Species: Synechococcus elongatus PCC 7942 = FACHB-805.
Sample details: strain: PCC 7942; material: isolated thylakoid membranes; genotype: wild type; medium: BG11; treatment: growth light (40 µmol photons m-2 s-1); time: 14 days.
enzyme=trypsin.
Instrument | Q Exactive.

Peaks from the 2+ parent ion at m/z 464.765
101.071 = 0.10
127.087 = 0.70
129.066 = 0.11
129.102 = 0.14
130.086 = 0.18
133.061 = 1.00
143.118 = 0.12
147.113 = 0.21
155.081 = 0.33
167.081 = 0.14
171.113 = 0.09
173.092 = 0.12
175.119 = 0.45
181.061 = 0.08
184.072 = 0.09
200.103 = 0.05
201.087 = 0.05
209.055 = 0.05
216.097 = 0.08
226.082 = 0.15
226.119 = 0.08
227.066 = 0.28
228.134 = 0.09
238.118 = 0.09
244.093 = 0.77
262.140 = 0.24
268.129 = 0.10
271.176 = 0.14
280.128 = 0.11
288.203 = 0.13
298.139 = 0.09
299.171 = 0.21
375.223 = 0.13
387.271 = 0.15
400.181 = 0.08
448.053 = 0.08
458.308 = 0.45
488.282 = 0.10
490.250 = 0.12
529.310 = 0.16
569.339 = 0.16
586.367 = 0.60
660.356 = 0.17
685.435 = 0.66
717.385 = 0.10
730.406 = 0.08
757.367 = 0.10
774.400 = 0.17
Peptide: DQVQAVIR
Certainty: 99%
Other possibilities: -
Molecular formula: C39H69N13O13
Calculated mass: 927.5138 Da
Intensity explained: 47%
Bonds covered: 6 of 7
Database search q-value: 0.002
Peak annotations:
101.071 imm Q
143.118 int(AV-CO)
171.113 int(AV)
175.119 y1
200.103 int(QA)
216.097 a2
226.082 b2-H2O
227.066 b2-NH3
228.134 int(QV)
244.093 b2
271.176 y2-NH3
288.203 y2
299.171 int(VQA)
387.271 y3
458.308 y4
569.339 y5-NH3
586.367 y5
685.435 y6
Looks chimeric with: GPNGLDLDK/2 at m/z 464.74, with y1 147.113, b2 155.081, y2 262.140, y3 375.223, y4 490.250, y6 660.356, y7 774.400